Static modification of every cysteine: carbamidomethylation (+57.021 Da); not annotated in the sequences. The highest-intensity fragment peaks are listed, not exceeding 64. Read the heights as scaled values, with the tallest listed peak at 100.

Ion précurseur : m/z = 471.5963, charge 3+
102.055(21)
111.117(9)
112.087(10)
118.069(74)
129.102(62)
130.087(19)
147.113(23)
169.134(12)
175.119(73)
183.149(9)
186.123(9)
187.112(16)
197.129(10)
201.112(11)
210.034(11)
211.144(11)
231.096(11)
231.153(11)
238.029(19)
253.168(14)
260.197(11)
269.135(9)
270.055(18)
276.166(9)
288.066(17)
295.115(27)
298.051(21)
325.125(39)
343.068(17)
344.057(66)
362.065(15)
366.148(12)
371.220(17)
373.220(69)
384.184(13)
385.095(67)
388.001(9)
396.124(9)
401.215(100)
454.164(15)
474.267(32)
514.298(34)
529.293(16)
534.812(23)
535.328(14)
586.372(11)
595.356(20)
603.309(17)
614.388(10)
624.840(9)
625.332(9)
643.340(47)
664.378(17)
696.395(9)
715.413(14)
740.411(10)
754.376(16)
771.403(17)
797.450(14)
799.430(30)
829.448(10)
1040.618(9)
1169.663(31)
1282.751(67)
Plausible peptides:
1. LGKTEIQELPER (99%)
Calculated monoisotopic mass: 1411.7671 Da
Error: -0.0 ppm
Share of listed intensity explained: 25%
Protein: tRNA N6-adenosine threonylcarbamoyltransferase, mitochondrial (QRI7, P43122)
Residues: 271-282
Stretches of unproven order: L1-E5, P10-E11
Identified fragments: 401.215 is y3 | 175.119 is y1 | 643.340 is y5 | 514.298 is y4 | 102.055 is imm E | 771.403 is y6 | 529.293 is b5 | 754.376 is y6-NH3 | 384.184 is y3-NH3 | 201.112 is y3++ | 112.087 is imm R-NH3 | 625.332 is y5-H2O

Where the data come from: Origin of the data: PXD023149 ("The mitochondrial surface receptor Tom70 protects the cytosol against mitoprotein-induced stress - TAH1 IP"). The analysed material came from Saccharomyces cerevisiae. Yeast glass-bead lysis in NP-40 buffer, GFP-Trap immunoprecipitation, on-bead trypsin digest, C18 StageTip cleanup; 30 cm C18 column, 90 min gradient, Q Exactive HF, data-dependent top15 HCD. Conditions of this sample: material: cell lysate; extract: GFP-Trap immunoprecipitate. The protein sample was treated with trypsin for digestion. Instrument of acquisition: Q Exactive HF. Multiply charged fragments may be listed at their singly charged m/z, since the data were charge-deconvoluted.